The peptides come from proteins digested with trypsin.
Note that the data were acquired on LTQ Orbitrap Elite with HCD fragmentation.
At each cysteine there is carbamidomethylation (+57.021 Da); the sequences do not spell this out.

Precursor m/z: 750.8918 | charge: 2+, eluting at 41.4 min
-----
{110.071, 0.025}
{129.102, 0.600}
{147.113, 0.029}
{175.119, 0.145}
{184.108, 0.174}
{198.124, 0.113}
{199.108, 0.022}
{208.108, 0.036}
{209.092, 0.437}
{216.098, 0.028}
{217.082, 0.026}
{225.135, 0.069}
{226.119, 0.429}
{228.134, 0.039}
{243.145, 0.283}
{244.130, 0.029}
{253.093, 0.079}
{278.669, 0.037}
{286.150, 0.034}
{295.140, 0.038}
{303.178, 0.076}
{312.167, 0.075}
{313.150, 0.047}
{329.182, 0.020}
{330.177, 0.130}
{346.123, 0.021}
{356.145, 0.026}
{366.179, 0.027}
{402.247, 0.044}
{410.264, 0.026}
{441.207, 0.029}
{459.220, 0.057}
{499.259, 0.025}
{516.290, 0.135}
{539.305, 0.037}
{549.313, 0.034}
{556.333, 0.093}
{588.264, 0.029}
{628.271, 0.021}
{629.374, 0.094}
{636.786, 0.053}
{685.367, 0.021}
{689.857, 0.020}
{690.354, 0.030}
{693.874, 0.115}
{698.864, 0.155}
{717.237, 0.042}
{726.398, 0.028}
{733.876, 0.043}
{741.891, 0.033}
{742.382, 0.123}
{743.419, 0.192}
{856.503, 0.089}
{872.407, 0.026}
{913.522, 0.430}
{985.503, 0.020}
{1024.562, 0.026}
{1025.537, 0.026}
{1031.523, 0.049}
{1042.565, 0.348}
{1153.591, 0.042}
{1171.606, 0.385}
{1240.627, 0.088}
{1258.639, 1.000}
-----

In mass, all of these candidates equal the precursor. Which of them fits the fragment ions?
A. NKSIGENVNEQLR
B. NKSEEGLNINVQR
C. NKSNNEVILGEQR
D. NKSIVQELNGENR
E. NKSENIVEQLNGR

Chosen: B (NKSEEGLNINVQR). Matching b and y ions: 6 for A, 18 for B, 7 for C, 6 for D and 8 for E.

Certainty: firm
Peaks accounted for:
- 175.119: y1
- 217.082: SE internal
- 225.135: b2-H2O
- 226.119: b2-NH3
- 228.134: LN internal
- 243.145: b2
- 286.150: y2-NH3
- 303.178: y2
- 312.167: b3-H2O
- 313.150: b3-NH3
- 330.177: b3
- 346.123: SEE internal
- 402.247: y3
- 441.207: b4-H2O
- 459.220: b4
- 499.259: y4-NH3
- 516.290: y4
- 588.264: b5
- 629.374: y5
- 693.874: y12^2+
- 741.891: p-H2O^2+
- 742.382: p-NH3^2+
- 743.419: y6
- 856.503: y7
- 872.407: b8
- 913.522: y8
- 985.503: b9
- 1024.562: y9-H2O
- 1025.537: y9-NH3
- 1042.565: y9
- 1153.591: y10-H2O
- 1171.606: y10
- 1240.627: y11-H2O
- 1258.639: y11